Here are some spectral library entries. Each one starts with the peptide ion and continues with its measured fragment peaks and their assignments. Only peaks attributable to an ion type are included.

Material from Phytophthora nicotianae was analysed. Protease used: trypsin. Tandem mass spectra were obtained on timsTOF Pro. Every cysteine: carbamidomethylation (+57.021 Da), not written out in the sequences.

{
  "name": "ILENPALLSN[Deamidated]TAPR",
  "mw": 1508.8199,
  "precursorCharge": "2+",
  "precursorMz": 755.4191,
  "peaks": [[272.177, 21, "y2"], [356.214, 29, "b3"], [436.744, 21, "y8++"], [444.258, 43, "y4"], [470.259, 108, "b4"], [559.289, 60, "y5"], [568.807, 60, "y11-H2O++"], [577.816, 47, "y11++"], [621.330, 27, "b6-NH3"], [638.356, 94, "b6"], [642.337, 18, "y12++"], [646.318, 410, "y6"], [698.884, 68, "y13++"], [751.440, 91, "b7"], [759.403, 545, "y7"], [864.524, 53, "b8"], [872.491, 182, "y8"], [943.524, 117, "y9"], [951.563, 30, "b9"], [1040.579, 999, "y10"], [1154.624, 95, "y11"], [1167.628, 21, "b11"], [1283.650, 70, "y12"]]
}
Estimated probability: 99%

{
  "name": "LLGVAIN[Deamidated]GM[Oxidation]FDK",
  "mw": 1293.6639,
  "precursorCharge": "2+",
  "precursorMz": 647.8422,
  "peaks": [[227.177, 35, "b2"], [284.197, 66, "b3"], [383.265, 40, "b4"], [426.308, 53, "a5"], [454.303, 87, "b5"], [534.758, 18, "y10++"], [539.390, 43, "a6"], [556.250, 10, "y4"], [567.391, 59, "b6"], [613.270, 170, "y5"], [664.299, 135, "y6-CH4SO"], [682.413, 16, "b7"], [710.293, 16, "y6-H2O"], [728.294, 587, "y6"], [777.385, 106, "y7-CH4SO"], [823.371, 25, "y7-H2O"], [841.379, 502, "y7"], [848.417, 148, "y8-CH4SO"], [894.405, 42, "y8-H2O"], [912.415, 999, "y8"], [1004.507, 209, "y10-CH4SO"], [1011.476, 125, "y9"], [1015.518, 48, "b10-H2O"], [1050.497, 42, "y10-H2O"], [1068.506, 899, "y10"], [1117.587, 12, "y11-CH4SO"], [1130.546, 60, "b11-H2O"], [1181.592, 116, "y11"]]
}
Estimated probability: 99%

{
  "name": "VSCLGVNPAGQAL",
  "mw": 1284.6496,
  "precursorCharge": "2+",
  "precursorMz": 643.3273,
  "peaks": [[329.133, 89, "b3-H2O"], [371.190, 30, "y4-NH3"], [418.175, 26, "internal SCLG"], [425.217, 51, "internal PAGQA"], [460.227, 38, "b4"], [489.249, 18, "a5"], [517.244, 111, "b5"], [556.313, 456, "y6"], [588.321, 77, "a6"], [598.306, 66, "b6-H2O"], [616.313, 382, "b6"], [653.330, 25, "y7-NH3"], [670.353, 391, "y7"], [712.353, 68, "b7-H2O"], [713.335, 26, "b7-NH3"], [730.358, 254, "b7"], [826.447, 18, "y9"], [880.419, 999, "b9-H2O"], [898.461, 92, "b9"], [939.524, 19, "y10"], [955.467, 99, "b10"], [1066.509, 24, "b11-NH3"], [1082.535, 18, "y11-NH3"], [1083.538, 20, "b11"], [1154.568, 79, "b12"]]
}
Estimated probability: 90%

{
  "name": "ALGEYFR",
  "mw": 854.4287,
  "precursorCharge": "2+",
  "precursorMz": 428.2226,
  "peaks": [[305.161, 18, "y2-NH3"], [468.225, 23, "y3-NH3"], [485.255, 78, "y3"], [596.283, 35, "y4-H2O"], [614.295, 72, "y4"], [653.308, 29, "y5-H2O"], [671.317, 999, "y5"], [784.401, 117, "y6"]]
}
Estimated probability: 99%

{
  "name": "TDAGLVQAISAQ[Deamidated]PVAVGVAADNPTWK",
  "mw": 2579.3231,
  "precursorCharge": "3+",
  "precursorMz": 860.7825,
  "peaks": [[268.166, 43, "internal PVA"], [345.142, 41, "b4"], [424.257, 41, "internal PVAVG"], [501.257, 51, "y9++"], [685.352, 130, "b7"], [760.366, 224, "y6"], [831.403, 441, "y7"], [869.474, 504, "b9"], [902.441, 730, "y8"], [1001.514, 123, "y9"], [1012.544, 36, "y20++"], [1027.550, 59, "b11"], [1058.528, 318, "y10"], [1062.061, 105, "y21++"], [1138.610, 50, "y23-NH3++"], [1156.583, 56, "b12"], [1157.586, 365, "y11"], [1423.742, 999, "b15"], [1579.825, 650, "b17"], [1749.931, 162, "b19"]]
}
Estimated probability: 98%